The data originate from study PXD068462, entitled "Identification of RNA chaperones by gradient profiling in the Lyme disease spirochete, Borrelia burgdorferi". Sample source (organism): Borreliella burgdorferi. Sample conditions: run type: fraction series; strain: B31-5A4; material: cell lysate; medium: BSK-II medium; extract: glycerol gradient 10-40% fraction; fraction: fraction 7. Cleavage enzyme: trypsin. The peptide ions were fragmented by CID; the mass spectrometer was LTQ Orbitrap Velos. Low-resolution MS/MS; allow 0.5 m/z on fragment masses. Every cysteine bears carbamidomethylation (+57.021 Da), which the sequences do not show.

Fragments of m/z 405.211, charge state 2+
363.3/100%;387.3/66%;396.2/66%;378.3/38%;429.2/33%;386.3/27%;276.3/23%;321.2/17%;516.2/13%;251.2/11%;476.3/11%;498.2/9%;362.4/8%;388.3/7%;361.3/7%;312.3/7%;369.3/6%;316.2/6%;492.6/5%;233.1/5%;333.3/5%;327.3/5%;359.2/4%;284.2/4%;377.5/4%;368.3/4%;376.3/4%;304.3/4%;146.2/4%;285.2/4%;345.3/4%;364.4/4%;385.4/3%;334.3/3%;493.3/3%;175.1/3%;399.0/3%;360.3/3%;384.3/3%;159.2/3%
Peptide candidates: {"EGFLSTR": 0.99}
Modifications: none | Formula: C35H56N10O12 | Intensity explained: 49% | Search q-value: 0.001 | Observed mass: 808.407 Da
What each peak is: a2 159.2, y1 175.1, y2 276.3, b3-H2O 316.2, y3-H2O 345.3, y3 363.3, y3 isotope 364.4, precursor-H2O++ 396.2, b4-H2O 429.2, y4 476.3, b5-H2O 516.2